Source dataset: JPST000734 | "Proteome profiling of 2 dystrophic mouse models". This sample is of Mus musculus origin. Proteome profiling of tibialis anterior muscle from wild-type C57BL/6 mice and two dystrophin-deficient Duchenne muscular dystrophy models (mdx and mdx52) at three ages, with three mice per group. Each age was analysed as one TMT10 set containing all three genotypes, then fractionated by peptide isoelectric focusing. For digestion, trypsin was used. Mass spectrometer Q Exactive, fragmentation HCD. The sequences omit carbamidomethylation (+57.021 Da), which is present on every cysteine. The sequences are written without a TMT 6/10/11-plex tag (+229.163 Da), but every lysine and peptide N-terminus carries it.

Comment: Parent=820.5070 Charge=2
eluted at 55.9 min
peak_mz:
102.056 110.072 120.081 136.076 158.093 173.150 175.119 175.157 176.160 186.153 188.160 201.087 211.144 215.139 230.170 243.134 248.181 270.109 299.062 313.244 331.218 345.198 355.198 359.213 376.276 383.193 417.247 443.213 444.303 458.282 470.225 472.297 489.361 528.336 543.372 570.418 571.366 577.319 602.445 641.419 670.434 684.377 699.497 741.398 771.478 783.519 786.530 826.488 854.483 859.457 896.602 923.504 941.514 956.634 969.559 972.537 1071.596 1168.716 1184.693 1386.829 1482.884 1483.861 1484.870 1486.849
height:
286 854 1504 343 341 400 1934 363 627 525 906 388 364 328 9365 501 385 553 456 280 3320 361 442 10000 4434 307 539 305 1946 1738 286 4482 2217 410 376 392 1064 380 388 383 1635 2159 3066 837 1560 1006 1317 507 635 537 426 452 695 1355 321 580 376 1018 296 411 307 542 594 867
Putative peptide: ELPDGLSPLLK [confident]
Modified residues: only the fixed ones | Chemical formula: C70[13C]8H132N14[15N]2O21 | Matched intensity: 66% | Cleavages seen: 9 of 10 | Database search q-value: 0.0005 | From protein: Cdc42 effector protein 2 (Cdc42ep2, Q8JZX9) | Residues: 95-105 | Measured neutral mass: 1638.999 Da | Residues the ladder does not order: P3-D4
Explained peaks: y(1) (376.276); y(2) (489.361); y(3) (602.445); y(4) (699.497); y(5) (786.530); y(7) (956.634); y(9) (1168.716); b(1) (359.213); b(2) (472.297); b(4) (684.377); b(5) (741.398); b(6) (854.483); b(7) (941.514); b(7)-H2O (923.504); a(1) (331.218); a(2) (444.303); a(6) (826.488); int LP (211.144); int PDG (270.109); int GLSP (355.198); int LPDG (383.193); int PDGLS (470.225); imm. E (102.056); cleaved tag (230.170)